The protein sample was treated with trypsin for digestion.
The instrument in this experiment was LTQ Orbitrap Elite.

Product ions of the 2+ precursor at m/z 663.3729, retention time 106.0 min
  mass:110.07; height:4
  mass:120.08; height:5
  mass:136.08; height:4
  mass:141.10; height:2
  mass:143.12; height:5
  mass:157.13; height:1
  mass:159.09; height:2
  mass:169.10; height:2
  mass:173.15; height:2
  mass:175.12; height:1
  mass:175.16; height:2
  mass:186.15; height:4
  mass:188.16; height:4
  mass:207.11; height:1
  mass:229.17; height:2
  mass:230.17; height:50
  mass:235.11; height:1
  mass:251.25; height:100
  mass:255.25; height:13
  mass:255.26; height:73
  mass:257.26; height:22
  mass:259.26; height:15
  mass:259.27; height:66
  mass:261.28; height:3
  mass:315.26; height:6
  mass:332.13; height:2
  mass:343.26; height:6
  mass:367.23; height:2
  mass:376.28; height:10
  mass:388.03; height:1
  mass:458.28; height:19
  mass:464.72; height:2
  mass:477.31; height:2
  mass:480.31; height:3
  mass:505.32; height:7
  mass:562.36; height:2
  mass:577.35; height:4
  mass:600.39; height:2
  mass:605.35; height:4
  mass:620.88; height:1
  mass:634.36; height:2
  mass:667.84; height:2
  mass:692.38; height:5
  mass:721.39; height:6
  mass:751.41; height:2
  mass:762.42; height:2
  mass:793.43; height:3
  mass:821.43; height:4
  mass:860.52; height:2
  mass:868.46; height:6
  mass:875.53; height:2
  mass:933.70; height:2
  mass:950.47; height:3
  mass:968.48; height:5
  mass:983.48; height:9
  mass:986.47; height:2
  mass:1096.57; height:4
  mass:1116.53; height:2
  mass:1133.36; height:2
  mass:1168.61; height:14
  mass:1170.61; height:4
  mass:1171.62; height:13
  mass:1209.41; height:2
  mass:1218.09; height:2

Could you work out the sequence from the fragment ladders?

The precursor ion (m/z 663.3729, charge 2+) has a neutral mass of 1324.731 Da.

Stepping through the y ions from the C-terminus, beginning from water plus a proton (19.018):
y1 376.28: +357.26 = K(+229.16)
y2 505.32: +129.04 = E
y3 634.36: +129.04 = E
y4 721.39: +87.03 = S
y5 868.46: +147.07 = F
y6 983.48: +115.02 = D
The whole peptide (MH+) lies 342.26 above the last y ion, matching L/I with the terminal +229.16

b series, read from the N-terminus, beginning at a proton (1.007):
b1 343.26: +342.25 = L/I with the terminal +229.16
b2 458.28: +115.02 = D
b3 605.35: +147.07 = F
b4 692.38: +87.03 = S
b5 821.43: +129.05 = E
b6 950.47: +129.04 = E
Difference between MH+ less water and the last b ion: 357.26 = K(+229.16)

Matched to (tmt)-LDFSEEK(tmt), 1324.728 Da calc. Note that the steps do not separate L from I.

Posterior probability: 0.99
Explained peaks: 120.08 Imm-F; 230.17 whole tag; 315.26 a1+; 343.26 b1+; 376.28 y1+; 458.28 b2+; 505.32 y2+; 577.35 a3+; 605.35 b3+; 634.36 y3+; 692.38 b4+; 721.39 y4+; 793.43 a5+; 821.43 b5+; 868.46 y5+; 950.47 b6+; 983.48 y6+